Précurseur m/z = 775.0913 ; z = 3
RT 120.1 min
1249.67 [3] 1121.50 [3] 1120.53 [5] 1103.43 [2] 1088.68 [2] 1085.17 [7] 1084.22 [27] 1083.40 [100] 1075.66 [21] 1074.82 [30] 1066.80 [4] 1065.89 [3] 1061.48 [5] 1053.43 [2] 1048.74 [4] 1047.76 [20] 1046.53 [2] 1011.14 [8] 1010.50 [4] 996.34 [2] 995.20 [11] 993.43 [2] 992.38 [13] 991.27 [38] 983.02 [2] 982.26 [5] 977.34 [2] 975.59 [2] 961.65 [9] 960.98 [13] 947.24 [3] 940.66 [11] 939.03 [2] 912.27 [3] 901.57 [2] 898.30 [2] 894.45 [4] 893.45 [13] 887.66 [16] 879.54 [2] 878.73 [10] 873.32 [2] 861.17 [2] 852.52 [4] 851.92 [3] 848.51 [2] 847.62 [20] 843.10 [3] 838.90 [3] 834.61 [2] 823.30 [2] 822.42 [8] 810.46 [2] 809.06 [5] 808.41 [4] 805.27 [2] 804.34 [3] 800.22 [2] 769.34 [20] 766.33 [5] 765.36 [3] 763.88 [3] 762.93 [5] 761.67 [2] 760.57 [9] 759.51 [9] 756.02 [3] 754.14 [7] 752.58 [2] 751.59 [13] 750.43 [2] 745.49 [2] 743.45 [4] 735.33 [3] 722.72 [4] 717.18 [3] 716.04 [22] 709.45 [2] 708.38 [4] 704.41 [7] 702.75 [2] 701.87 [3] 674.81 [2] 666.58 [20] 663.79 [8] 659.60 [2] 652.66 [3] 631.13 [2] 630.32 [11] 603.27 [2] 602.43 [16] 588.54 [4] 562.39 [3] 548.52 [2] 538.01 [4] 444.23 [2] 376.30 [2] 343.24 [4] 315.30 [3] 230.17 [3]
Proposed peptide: (+229.16)-ITGESK(+229.16)EQVANSAFVER
Confidence: 0.99
Mods: a TMT 6/10/11-plex tag on the N-terminus and a TMT 6/10/11-plex tag on K6
Calculated mass: 2322.2585 Da
Cleavages seen: 13 of 16
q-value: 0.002
Measured neutral mass: 2322.252 Da
Order taken from the database: G3-E4, S5-K6, E16-R17
Peak annotations:
315.30 a1
343.24 b1
630.32 b4
631.13 b4 isotope
666.58 b8(2+)
708.38 y6
709.45 y6 isotope
716.04 b9(2+)
751.59 b10(2+)
769.34 precursor-H2O(3+)
808.41 b11(2+)
822.42 y7
823.30 y7 isotope
847.62 y13(2+)
851.92 b12(2+)
878.73 b13-H2O(2+)
887.66 b13(2+)
893.45 y8
894.45 y8 isotope
940.66 y15(2+)
960.98 b14(2+)
991.27 y16(2+)
1010.50 b15(2+)
1074.82 b6 or b16(2+)
1120.53 y10
1121.50 y10 isotope
1249.67 y11

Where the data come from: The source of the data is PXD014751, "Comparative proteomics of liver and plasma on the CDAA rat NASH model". The biological source of the sample is Rattus norvegicus. Sample details: strain: Han Wistar (RjHan:WI); time: 12 weeks on diet; diet: CDAA and CSAA animals mixed in one TMT plex. The digesting enzyme was trypsin. Mass spectrometer: Orbitrap Fusion Lumos. Fragmentation method: CID. Fragment masses are of low resolution, good to about 0.5 m/z.